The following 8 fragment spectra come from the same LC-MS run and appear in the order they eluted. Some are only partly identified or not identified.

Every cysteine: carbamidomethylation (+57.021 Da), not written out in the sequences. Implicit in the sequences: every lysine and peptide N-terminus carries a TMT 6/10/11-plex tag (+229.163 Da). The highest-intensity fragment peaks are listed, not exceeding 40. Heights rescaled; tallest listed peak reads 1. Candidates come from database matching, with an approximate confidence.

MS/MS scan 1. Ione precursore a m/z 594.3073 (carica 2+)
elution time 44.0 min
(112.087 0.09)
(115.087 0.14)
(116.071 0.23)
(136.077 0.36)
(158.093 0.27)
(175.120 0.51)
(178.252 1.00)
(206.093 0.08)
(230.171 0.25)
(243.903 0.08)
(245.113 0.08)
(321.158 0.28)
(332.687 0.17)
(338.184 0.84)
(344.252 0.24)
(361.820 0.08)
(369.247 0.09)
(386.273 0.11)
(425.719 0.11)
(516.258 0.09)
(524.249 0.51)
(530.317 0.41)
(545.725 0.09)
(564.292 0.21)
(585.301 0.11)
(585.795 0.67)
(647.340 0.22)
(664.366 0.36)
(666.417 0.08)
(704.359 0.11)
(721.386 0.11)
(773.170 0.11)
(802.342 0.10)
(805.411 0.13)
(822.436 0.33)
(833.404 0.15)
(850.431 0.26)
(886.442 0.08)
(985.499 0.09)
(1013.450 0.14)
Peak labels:
175.120 → y_1 +R
338.184 → y_2 +Y
524.249 → y_4 +GE
802.342 → y_6 +YD
386.273 → b_1 +R
664.366 → b_3 +YD
721.386 → b_4 +G
850.431 → b_5 +E
425.719 → b_5 2+
158.093 → y_1-NH3
321.158 → y_2-NH3
647.340 → b_3-NH3
704.359 → b_4-NH3
833.404 → b_5-NH3
822.436 → a_5
585.301 → prec-H2O 2+
585.795 → prec-NH3 2+
112.087 → immonium R-NH3
136.077 → immonium Y
230.171 → cleaved tag
Leading candidate: RYDGEYR (75%)
Neutral mass: 1186.600 Da

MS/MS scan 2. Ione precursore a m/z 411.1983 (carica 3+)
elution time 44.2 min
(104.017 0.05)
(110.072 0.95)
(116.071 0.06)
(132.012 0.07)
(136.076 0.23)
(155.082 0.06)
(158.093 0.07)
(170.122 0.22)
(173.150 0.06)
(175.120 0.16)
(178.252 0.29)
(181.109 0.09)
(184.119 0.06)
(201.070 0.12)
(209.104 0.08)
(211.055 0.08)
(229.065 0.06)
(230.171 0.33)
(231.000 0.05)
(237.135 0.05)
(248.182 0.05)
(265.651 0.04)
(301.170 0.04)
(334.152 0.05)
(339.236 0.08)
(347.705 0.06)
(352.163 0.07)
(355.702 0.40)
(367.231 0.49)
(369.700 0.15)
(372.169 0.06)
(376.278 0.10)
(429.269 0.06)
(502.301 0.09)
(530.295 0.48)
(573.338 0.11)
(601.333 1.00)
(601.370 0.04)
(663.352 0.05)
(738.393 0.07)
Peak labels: none made
Leading candidate: none found
Neutral mass: 1230.573 Da

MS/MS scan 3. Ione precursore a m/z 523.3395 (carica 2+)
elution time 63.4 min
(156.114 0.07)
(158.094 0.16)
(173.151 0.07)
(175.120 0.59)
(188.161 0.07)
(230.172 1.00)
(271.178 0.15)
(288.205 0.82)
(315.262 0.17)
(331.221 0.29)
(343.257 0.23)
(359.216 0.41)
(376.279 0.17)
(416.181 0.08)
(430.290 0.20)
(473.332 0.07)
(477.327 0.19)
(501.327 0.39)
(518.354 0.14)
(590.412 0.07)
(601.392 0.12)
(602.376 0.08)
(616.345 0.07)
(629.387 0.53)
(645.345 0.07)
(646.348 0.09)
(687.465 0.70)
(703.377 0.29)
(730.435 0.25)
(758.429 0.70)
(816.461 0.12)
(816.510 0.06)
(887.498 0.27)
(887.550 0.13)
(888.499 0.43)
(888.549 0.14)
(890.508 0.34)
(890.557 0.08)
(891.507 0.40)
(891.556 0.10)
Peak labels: none made
Leading candidate: unknown
Neutral mass: 1044.664 Da

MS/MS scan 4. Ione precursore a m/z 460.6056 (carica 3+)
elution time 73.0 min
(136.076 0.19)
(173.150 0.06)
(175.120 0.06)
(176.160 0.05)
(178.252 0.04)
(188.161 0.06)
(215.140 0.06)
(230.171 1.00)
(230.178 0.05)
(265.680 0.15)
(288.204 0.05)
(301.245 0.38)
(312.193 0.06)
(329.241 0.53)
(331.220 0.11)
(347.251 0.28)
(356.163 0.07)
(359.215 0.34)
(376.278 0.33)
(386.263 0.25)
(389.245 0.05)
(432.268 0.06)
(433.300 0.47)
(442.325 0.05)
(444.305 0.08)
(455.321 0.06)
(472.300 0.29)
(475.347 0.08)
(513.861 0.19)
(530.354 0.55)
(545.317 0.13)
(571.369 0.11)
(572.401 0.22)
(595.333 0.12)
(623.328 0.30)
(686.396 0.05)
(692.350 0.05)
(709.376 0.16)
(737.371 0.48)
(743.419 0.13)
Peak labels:
376.278 → y_1 +K
433.300 → y_2 +G
530.354 → y_3 +P
265.680 → y_3 2+
359.215 → b_1 +E
623.328 → b_3 +TY
737.371 → b_4 +N
331.220 → a_1
432.268 → a_2
595.333 → a_3
709.376 → a_4
136.076 → immonium Y
230.171 → cleaved tag
Leading candidate: ETYNLPGK (85%)
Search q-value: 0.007; Source protein: Ig domain protein (Dhaf_4481, B8FWI4); Neutral mass: 1378.795 Da
Apparently also in the isolation window: ELVDGAPKPVK, 4+, precursor 460.80. Ions: b_2 472.300, y_2 475.347, b_3 571.369, y_3 572.401, b_4 686.396, b_5 743.419

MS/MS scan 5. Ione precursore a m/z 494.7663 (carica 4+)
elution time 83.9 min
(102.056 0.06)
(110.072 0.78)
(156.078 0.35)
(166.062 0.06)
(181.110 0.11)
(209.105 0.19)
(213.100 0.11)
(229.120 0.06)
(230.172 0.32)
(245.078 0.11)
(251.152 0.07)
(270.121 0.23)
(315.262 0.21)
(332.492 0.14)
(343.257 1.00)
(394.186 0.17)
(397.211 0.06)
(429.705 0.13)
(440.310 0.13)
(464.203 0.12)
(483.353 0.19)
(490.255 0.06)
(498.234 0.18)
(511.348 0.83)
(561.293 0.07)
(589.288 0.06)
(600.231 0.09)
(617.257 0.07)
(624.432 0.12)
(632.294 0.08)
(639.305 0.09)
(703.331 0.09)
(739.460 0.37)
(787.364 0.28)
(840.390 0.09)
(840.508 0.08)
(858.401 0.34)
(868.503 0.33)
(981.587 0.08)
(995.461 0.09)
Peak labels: none made
Leading candidate: unidentified
Neutral mass: 1975.036 Da

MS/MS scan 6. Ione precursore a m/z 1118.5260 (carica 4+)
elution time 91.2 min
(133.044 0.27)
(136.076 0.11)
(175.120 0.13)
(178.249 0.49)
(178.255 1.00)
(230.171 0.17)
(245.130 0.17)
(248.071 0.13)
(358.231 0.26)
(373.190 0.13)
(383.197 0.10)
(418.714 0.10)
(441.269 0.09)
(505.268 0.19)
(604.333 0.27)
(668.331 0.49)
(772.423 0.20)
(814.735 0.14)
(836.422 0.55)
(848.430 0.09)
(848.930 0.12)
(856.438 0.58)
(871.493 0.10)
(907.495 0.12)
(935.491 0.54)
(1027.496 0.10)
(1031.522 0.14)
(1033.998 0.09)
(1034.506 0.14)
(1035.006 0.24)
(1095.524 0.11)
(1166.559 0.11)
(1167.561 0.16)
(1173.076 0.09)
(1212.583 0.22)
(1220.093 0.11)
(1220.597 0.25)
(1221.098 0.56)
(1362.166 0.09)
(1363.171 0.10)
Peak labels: none made
Leading candidate: no reliable match
Neutral mass: 4470.075 Da

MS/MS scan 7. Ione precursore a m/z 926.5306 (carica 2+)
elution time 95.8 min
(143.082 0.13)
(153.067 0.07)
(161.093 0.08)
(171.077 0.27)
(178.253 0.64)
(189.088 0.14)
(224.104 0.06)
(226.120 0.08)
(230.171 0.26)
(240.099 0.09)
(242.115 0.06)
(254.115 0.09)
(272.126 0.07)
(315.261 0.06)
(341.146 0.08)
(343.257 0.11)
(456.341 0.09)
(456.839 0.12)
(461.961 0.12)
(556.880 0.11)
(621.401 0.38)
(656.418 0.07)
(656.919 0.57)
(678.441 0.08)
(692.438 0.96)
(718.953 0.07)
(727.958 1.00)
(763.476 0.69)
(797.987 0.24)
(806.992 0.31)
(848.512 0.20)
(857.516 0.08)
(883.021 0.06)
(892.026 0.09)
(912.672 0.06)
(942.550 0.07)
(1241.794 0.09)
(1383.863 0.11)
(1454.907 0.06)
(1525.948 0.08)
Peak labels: none made
Leading candidate: no reliable match
Neutral mass: 1851.047 Da

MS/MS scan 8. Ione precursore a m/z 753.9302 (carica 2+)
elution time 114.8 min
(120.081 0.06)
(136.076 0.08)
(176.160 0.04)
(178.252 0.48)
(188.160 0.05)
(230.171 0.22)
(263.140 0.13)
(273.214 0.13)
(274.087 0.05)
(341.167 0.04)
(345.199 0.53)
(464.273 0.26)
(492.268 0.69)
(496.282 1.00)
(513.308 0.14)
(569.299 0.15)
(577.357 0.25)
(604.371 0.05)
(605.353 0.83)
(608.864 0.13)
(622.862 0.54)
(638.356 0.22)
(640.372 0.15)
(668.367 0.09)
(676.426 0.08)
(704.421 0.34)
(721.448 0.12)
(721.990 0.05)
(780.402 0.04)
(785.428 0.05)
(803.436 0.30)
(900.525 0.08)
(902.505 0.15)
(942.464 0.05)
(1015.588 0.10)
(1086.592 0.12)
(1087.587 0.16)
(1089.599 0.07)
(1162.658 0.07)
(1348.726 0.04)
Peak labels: none made
Leading candidate: unidentified
Neutral mass: 1505.846 Da

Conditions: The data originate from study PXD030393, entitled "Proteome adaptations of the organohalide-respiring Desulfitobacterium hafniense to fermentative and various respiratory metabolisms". The sample under study is from Desulfitobacterium hafniense DCB-2. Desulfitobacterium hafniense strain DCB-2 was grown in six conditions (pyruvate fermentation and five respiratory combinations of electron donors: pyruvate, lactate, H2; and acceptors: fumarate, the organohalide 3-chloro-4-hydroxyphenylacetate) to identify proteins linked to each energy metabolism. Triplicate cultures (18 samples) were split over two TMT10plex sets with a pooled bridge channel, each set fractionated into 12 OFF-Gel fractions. Conditions of this sample: strain: DCB-2; material: cells; extract: OFF-Gel peptide fraction; fraction: 07. Cleavage enzyme: trypsin. MS/MS on Orbitrap Fusion Lumos, fragmentation by HCD.